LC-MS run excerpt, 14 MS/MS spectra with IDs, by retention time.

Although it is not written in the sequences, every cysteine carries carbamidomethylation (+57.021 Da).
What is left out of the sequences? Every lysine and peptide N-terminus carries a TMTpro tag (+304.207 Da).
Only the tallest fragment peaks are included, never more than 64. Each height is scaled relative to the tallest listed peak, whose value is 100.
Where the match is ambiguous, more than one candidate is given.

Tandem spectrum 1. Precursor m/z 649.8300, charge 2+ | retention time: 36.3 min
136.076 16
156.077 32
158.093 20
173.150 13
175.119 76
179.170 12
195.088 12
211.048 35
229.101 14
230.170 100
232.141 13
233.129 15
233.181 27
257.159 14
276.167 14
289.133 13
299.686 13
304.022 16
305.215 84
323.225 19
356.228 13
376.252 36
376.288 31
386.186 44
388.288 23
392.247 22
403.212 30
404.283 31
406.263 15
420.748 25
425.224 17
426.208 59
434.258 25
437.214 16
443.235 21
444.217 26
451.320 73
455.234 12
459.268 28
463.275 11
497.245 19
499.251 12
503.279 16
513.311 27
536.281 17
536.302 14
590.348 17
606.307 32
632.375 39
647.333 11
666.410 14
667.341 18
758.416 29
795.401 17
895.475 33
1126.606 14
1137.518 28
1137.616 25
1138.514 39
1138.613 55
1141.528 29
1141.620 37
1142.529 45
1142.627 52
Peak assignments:
y1 +R 175.119
y3 +PM 403.212
b1 +S 392.247
b3 +GS 536.302
b4 +M 667.341
b5 +Q 795.401
y1-NH3 158.093
y2-NH3 289.133
y3-NH3 386.186
intact tag 305.215
What it could be:
1) SGSMQTPMR (confidence 0.90)
Share of listed intensity explained: 19%
Backbone bonds with an ion: 6 of 8
Residues the ladder does not order: G2-S3, P7-M8

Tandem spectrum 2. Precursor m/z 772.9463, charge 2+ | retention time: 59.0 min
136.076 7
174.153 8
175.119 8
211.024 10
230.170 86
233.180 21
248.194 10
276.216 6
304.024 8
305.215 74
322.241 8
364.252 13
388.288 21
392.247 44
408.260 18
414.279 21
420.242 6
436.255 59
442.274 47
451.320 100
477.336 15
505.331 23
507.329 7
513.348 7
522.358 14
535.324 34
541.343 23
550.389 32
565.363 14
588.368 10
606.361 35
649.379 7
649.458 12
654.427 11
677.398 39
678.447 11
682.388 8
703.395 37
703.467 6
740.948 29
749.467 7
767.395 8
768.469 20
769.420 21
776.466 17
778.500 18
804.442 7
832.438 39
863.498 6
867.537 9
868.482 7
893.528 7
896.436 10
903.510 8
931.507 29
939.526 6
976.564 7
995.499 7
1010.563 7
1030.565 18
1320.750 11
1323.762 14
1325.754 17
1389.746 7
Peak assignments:
y1 +K 451.320
y2 +A 522.358
y3 +C 682.388
y4 +S 769.420
y5 +V 868.482
y6 +A 939.526
y7 +A 1010.563
b1 +M 436.255
b2 +V 535.324
b3 +A 606.361
b4 +A 677.398
b5 +V 776.466
b6 +S 863.498
y2-NH3 505.331
a1 408.260
a2 507.329
intact tag 305.215
What it could be:
1) MVAAVSCAK (confidence 0.99)
Share of listed intensity explained: 38%
Backbone bonds with an ion: 8 of 8
Residues the ladder does not order: none

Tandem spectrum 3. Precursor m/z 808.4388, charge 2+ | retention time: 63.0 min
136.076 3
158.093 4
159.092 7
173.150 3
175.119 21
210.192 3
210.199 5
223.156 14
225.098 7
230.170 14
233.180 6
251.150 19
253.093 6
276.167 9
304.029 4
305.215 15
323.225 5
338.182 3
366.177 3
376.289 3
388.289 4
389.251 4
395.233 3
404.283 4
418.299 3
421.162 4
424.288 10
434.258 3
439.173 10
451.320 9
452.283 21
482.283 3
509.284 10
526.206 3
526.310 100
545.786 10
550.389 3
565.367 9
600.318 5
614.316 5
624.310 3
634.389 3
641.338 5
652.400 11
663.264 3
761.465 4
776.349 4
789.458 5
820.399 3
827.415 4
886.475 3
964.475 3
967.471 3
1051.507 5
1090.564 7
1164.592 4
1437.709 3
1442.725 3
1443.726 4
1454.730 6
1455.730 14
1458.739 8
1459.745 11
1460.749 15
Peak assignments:
y1 +R 175.119
y2 +T 276.167
y3 +I 389.251
y4 +H 526.310
y5 +D 641.338
y6 +W 827.415
y7 +H 964.475
y8 +S 1051.507
y9 +L 1164.592
b1 +F 452.283
b2 +L 565.367
b3 +S 652.400
b4 +H 789.458
b6 +WD 1090.564
b6²⁺ 545.786
b7²⁺ +H 614.316
y1-NH3 158.093
y4-NH3 509.284
y5-NH3 624.310
b3-H2O 634.389
a1 424.288
a4 761.465
int HI-CO 223.156
int SH 225.098
int HI 251.150
int DH 253.093
int LSH 338.182
int DHI 366.177
int HWD 439.173
int SHWD 526.206
immonium W 159.092
intact tag 305.215
What it could be:
1) FLSHWDHITR (confidence 0.99)
Share of listed intensity explained: 68%
Backbone bonds with an ion: 9 of 9
Residues the ladder does not order: none

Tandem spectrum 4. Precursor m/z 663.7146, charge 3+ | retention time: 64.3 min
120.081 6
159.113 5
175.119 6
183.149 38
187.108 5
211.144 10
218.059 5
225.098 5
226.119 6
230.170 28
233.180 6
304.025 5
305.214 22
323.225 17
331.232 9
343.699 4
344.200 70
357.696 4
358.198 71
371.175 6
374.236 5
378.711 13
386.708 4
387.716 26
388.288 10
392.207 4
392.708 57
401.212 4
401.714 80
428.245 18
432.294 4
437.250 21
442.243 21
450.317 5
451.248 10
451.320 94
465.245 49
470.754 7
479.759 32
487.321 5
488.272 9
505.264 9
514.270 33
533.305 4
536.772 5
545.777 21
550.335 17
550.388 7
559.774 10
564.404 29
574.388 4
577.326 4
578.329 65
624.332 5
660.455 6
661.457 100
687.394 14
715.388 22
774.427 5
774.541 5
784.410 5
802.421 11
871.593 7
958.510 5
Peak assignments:
y1 +K 451.320
y2 +L 564.404
y3 +P 661.457
y3²⁺ 331.232
y4 +L 774.541
y5 +P 871.593
b1 +C 465.245
b2 +L 578.329
b3 +H 715.388
b3²⁺ 358.198
b4 +S 802.421
b4²⁺ 401.714
b5²⁺ +V 451.248
b6 +G 958.510
b6²⁺ 479.759
b7²⁺ +C 559.774
b4-H2O 784.410
b4-H2O²⁺ 392.708
b5-H2O²⁺ 442.243
b6-H2O²⁺ 470.754
a1 437.250
a2 550.335
a3 687.394
a4 774.427
int SV-CO 159.113
int PL-CO 183.149
int SV 187.108
int PL 211.144
int GC 218.059
int HS 225.098
int CPL 371.175
intact tag 305.214
What it could be:
1) CLHSVGCPLPLK (confidence 0.99)
Share of listed intensity explained: 70%
Backbone bonds with an ion: 11 of 11
Residues the ladder does not order: none

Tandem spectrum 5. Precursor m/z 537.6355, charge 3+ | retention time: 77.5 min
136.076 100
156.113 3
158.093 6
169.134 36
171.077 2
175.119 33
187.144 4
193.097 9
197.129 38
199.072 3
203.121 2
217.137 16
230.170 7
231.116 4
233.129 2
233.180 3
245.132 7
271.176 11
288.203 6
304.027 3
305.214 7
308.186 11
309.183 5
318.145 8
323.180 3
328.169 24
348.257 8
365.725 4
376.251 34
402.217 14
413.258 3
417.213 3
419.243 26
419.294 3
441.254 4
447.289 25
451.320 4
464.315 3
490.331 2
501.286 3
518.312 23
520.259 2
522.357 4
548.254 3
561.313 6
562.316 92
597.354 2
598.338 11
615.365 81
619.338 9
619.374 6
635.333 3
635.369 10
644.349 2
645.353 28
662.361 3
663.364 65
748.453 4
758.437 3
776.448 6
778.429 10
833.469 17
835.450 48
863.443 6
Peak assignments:
y1 +R 175.119
y2 +I 288.203
y3 +M 419.243
y4 +V 518.312
y5 +P 615.365
y5²⁺ 308.186
y6 +Y 778.429
y7 +G 835.450
b1 +A 376.251
b2 +A 447.289
b3 +D 562.316
b4 +T 663.364
b5 +I 776.448
b6 +G 833.469
y1-NH3 158.093
y2-NH3 271.176
y3-NH3 402.217
y4-NH3 501.286
y5-NH3 598.338
b4-H2O 645.353
b5-H2O 758.437
a1 348.257
a2 419.294
a4 635.369
a5 748.453
int PV-CO 169.134
int PV 197.129
int VM-CO 203.121
int MI-CO 217.137
int VM 231.116
int MI 245.132
int GYP 318.145
int PVM 328.169
int GYPV 417.213
int PVMI 441.254
immonium Y 136.076
intact tag 305.214
What it could be:
1) AADTIGYPVMIR (confidence 0.99)
Share of listed intensity explained: 89%
Backbone bonds with an ion: 11 of 11
Residues the ladder does not order: none

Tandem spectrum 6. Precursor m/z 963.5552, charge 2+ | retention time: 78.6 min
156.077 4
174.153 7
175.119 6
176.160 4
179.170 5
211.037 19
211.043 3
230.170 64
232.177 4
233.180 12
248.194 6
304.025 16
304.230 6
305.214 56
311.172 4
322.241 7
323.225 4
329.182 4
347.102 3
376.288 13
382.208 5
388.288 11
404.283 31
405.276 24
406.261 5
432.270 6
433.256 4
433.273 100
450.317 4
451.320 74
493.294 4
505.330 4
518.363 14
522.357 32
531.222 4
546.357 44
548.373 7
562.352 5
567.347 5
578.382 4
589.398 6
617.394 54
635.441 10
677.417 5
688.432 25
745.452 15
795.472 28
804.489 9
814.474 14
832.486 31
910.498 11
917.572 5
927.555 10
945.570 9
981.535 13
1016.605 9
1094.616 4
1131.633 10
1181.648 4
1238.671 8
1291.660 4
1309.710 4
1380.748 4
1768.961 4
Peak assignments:
y1 +K 451.320
y2 +A 522.357
y3 +L 635.441
y4 +C 795.472
y5 +D 910.498
y6 +A 981.535
y7 +I 1094.616
y8 +S 1181.648
y9 +G 1238.671
y10 +A 1309.710
y11 +A 1380.748
b1 +Q 433.273
b2 +L 546.357
b3 +A 617.394
b4 +A 688.432
b5 +G 745.452
b6 +S 832.486
b7 +I 945.570
b8 +A 1016.605
b9 +D 1131.633
b10 +C 1291.660
y2-NH3 505.330
b6-H2O 814.474
b7-H2O 927.555
a1 405.276
a2 518.363
a3 589.398
a6 804.489
a7 917.572
int AGSI 329.182
int ADC 347.102
intact tag 305.214
What it could be:
1) QLAAGSIADCLAK (confidence 0.99)
Share of listed intensity explained: 69%
Backbone bonds with an ion: 12 of 12
Residues the ladder does not order: none

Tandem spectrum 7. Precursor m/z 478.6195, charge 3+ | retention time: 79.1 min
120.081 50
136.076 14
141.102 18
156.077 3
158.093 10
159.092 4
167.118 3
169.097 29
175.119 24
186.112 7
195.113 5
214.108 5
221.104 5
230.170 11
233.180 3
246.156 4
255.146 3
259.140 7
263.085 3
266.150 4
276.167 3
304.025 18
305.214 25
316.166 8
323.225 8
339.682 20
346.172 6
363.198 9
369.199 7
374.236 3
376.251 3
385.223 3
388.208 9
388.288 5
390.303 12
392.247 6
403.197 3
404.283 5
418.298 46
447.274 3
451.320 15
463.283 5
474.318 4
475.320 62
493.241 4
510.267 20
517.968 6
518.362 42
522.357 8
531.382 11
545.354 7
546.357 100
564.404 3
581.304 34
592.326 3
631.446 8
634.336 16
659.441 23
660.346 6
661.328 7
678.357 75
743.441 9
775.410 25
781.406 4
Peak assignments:
y1 +R 175.119
y2 +T 276.167
y3 +S 363.198
y4 +F 510.267
y5 +A 581.304
y6 +P 678.357
y6²⁺ 339.682
y7 +P 775.410
y7²⁺ 388.208
b1 +L 418.298
b2 +G 475.320
b3 +A 546.357
b4 +L 659.441
y1-NH3 158.093
y2-NH3 259.140
y3-NH3 346.172
y4-NH3 493.241
y6-H2O 660.346
y6-NH3 661.328
a1 390.303
a3 518.362
a4 631.446
int PA-CO 141.102
int PP-CO 167.118
int PA 169.097
int PP 195.113
int PPA 266.150
int PAF 316.166
int PAFS 403.197
immonium F 120.081
intact tag 305.214
What it could be:
1) LGALPPAFSTR (confidence 0.99)
Share of listed intensity explained: 77%
Backbone bonds with an ion: 10 of 10
Residues the ladder does not order: none

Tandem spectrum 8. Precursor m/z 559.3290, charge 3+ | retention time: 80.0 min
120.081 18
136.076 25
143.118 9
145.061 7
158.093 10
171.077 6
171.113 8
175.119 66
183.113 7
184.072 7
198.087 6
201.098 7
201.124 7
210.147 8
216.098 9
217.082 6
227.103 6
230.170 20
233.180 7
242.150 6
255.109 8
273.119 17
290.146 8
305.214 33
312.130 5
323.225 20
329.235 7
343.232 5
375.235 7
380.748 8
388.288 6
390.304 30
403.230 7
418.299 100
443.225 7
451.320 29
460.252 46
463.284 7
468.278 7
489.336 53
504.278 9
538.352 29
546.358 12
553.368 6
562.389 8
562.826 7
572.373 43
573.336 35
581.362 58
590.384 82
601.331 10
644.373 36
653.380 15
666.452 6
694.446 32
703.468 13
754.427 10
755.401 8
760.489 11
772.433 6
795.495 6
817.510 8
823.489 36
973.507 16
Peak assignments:
y1 +R 175.119
y2 +D 290.146
y3 +L 403.230
y4 +G 460.252
y5 +L 573.336
y6 +A 644.373
y7 +Q 772.433
y10 +GGS 973.507
b1 +L 418.299
b2 +A 489.336
b3 +T 590.384
b4 +L 703.468
b5 +G 760.489
b6 +G 817.510
y1-NH3 158.093
y2-NH3 273.119
y4-NH3 443.225
y7-H2O 754.427
y7-NH3 755.401
b3-H2O 572.373
a1 390.304
a3 562.389
int LG-CO 143.118
int GS 145.061
int LG 171.113
int SQ-H2O 198.087
int SQ 216.098
int ALG 242.150
intact tag 305.214
What it could be:
1) LATLGGSQALGLDR (confidence 0.99)
Share of listed intensity explained: 60%
Backbone bonds with an ion: 13 of 13
Residues the ladder does not order: none

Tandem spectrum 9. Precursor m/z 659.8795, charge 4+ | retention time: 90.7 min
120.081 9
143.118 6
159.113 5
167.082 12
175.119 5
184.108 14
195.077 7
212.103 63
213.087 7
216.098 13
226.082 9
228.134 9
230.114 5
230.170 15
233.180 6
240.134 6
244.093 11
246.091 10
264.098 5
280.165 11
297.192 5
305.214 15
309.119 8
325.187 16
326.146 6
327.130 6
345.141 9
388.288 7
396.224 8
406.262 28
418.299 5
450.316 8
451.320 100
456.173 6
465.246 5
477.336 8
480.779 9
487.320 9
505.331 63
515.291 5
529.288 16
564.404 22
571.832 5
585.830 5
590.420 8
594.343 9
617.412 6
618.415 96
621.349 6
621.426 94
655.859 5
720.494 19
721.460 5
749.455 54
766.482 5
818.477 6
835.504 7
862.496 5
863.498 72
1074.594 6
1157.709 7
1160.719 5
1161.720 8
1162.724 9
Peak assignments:
y1 +K 451.320
y2 +L 564.404
y3 +G 621.426
y4 +V 720.494
b1 +T 406.262
b2 +V 505.331
b3 +L 618.415
b4 +M 749.455
b5 +N 863.498
b7 +PN 1074.594
b2-H2O 487.320
a2 477.336
a3 590.420
a4 721.460
a5 835.504
int NP-CO 184.108
int NP 212.103
int TN 216.098
int NE-H2O 226.082
int NI 228.134
int QT 230.114
int NE 244.093
int MN 246.091
int PNI 325.187
int NPN 326.146
int TNE-H2O 327.130
int TNE 345.141
int PNIA 396.224
intact tag 305.214
What it could be:
1) TVLMNPNIASVQTNEVGLK (confidence 0.99)
Share of listed intensity explained: 76%
Backbone bonds with an ion: 10 of 18
Residues the ladder does not order: P6-N7, I8-E15

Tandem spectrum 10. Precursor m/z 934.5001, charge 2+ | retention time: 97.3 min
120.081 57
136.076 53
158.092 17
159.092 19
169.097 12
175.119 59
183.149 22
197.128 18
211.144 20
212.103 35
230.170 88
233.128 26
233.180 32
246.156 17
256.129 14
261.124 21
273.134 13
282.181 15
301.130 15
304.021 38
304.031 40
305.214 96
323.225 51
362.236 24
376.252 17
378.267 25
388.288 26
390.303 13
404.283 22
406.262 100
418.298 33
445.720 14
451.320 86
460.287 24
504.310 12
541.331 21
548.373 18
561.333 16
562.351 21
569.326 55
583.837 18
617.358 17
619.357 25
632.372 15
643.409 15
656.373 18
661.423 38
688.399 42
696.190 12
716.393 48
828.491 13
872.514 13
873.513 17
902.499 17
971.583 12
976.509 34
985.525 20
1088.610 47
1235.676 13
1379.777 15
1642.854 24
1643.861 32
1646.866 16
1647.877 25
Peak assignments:
y1 +R 175.119
y2 +A 246.156
y4 +LT 460.287
y5 +T 561.333
y6 +A 632.372
b1 +T 406.262
b2 +Y 569.326
b3 +F 716.393
b5 +PY 976.509
y1-NH3 158.092
y8-CH4SO 828.491
y10-CH4SO 1088.610
y11-CH4SO 1235.676
a1 378.267
a2 541.331
a3 688.399
precursor-CH4SO²⁺ 902.499
immonium F 120.081
immonium Y 136.076
intact tag 305.214
What it could be:
1) TYFPYLM[Oxidation]ATLTAR (confidence 0.99)
Share of listed intensity explained: 42%
Backbone bonds with an ion: 9 of 12
Residues the ladder does not order: P4-Y5, L6-M7, L10-T11

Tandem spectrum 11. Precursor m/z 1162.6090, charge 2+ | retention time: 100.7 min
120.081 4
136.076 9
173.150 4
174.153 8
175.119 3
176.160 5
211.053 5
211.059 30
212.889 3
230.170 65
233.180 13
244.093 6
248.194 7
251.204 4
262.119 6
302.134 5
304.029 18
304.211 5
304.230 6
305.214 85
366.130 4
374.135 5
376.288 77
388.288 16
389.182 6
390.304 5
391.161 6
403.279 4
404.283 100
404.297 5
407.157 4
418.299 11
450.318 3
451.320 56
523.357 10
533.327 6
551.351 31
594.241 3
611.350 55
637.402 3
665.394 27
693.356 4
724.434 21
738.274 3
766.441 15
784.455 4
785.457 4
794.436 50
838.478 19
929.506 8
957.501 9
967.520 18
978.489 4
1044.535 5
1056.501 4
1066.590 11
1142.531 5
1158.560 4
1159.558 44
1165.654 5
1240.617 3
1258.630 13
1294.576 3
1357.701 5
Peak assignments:
y1 +K 451.320
y2 +C 611.350
y3 +L 724.434
y4 +N 838.478
y5 +E 967.520
y6 +V 1066.590
y7 +V 1165.654
b1 +V 404.283
b2 +F 551.351
b3 +N 665.394
b4 +E 794.436
b5 +Y 957.501
b6 +S 1044.535
b7 +D 1159.558
b8 +V 1258.630
b9 +V 1357.701
b7-NH3 1142.531
b8-H2O 1240.617
a1 376.288
a2 523.357
a3 637.402
a4 766.441
a5 929.506
int NE 244.093
int FN 262.119
int SDV 302.134
int YSD 366.130
int FNE 391.161
int NEY 407.157
immonium F 120.081
immonium Y 136.076
intact tag 305.214
What it could be:
1) VFNEYSDVVENLCK (confidence 0.99)
Share of listed intensity explained: 73%
Backbone bonds with an ion: 13 of 13
Residues the ladder does not order: none

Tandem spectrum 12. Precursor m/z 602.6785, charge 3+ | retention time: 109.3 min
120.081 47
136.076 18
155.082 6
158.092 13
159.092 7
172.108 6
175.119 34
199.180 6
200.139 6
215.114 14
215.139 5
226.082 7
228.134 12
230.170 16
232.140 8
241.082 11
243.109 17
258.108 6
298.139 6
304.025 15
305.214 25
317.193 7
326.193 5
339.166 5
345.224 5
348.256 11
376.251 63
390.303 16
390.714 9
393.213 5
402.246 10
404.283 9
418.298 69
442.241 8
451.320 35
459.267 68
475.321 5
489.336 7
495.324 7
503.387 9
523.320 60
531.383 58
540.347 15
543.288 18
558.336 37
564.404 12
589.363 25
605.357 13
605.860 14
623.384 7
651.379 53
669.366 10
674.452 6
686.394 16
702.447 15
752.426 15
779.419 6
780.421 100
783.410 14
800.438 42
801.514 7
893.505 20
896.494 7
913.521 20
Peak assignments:
y1 +R 175.119
y2 +G 232.140
y3 +L 345.224
y4 +G 402.246
y5 +G 459.267
y6 +V 558.336
y7 +Q 686.394
y8 +N 800.438
y9 +L 913.521
b1 +A 376.251
b2 +F 523.320
b3 +Q 651.379
b4 +E 780.421
b5 +L 893.505
y1-NH3 158.092
y2-NH3 215.114
y5-NH3 442.241
y7-NH3 669.366
y8-NH3 783.410
y9-NH3 896.494
a1 348.256
a2 495.324
a3 623.384
a4 752.426
int LN-CO 200.139
int LN 228.134
int NQ 243.109
int QE 258.108
immonium F 120.081
intact tag 305.214
What it could be:
1) AFQELLNQVGGLGR (confidence 0.99)
Share of listed intensity explained: 61%
Backbone bonds with an ion: 13 of 13
Residues the ladder does not order: none

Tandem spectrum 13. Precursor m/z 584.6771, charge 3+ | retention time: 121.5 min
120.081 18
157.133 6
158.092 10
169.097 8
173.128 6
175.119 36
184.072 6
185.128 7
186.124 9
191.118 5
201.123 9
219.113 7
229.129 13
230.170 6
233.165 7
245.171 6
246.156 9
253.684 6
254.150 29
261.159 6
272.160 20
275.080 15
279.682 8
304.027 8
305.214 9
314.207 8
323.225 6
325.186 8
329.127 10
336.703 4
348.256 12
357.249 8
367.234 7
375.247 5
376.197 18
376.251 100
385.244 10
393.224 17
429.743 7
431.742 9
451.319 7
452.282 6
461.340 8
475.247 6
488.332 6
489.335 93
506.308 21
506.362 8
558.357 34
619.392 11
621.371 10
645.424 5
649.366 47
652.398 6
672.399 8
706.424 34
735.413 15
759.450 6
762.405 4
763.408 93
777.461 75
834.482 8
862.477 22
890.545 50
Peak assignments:
y1 +R 175.119
y2 +A 246.156
y3 +F 393.224
y4 +I 506.308
y5 +L 619.392
y6 +S 706.424
y7 +A 777.461
y8 +I 890.545
b1 +A 376.251
b2 +L 489.335
b3 +C 649.366
b4 +N 763.408
b5 +V 862.477
y1-NH3 158.092
y2-NH3 229.129
y3-NH3 376.197
y7-H2O 759.450
a1 348.256
a2 461.340
a3 621.371
a4 735.413
a5 834.482
int IA-CO 157.133
int SL-CO 173.128
int IA 185.128
int FA-CO 191.118
int SL 201.123
int FA 219.113
int IF-CO 233.165
int IAS-H2O 254.150
int IF 261.159
int IAS 272.160
int CN 275.080
int SLI 314.207
int IASL 385.244
immonium F 120.081
intact tag 305.214
What it could be:
1) ALCNVIASLIFAR (confidence 0.99)
Share of listed intensity explained: 80%
Backbone bonds with an ion: 12 of 12
Residues the ladder does not order: none

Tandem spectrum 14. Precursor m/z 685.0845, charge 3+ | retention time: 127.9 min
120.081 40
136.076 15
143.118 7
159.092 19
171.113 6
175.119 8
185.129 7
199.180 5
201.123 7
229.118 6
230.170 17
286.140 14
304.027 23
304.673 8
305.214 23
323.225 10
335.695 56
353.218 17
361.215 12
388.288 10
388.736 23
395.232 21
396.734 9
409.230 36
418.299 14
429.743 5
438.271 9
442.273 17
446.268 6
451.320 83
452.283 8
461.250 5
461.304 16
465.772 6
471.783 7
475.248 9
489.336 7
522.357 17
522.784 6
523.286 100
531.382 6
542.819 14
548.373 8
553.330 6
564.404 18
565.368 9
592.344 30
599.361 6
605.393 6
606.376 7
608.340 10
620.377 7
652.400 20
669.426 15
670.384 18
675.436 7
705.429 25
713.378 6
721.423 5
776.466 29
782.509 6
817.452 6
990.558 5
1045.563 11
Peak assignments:
y1 +K 451.320
y2 +A 522.357
y3 +F 669.426
y4 +L 782.509
b1 +H 442.273
b3 +LD 670.384
b3²⁺ 335.695
b4 +F 817.452
b4²⁺ 409.230
b5²⁺ +L 465.772
b6 +D 1045.563
b6²⁺ 523.286
y3-NH3 652.400
int LD-CO 201.123
int LD 229.118
immonium F 120.081
intact tag 305.214
What it could be:
1) HLDFLDILLFAK (confidence 0.99)
Share of listed intensity explained: 47%
Backbone bonds with an ion: 9 of 11
Residues the ladder does not order: L2-D3

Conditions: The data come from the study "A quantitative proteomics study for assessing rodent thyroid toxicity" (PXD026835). Organism: Rattus norvegicus. Tissue lysed in RIPA buffer with inhibitors; SP3 digestion with trypsin; TMTpro 16-plex labelling; two fractions; nano-LC (UltiMate 3000, NanoMate ESI) on Q Exactive HF, top-15 data-dependent acquisition. The proteins had been digested by trypsin. Spectra from Q Exactive HF, fragmentation method HCD.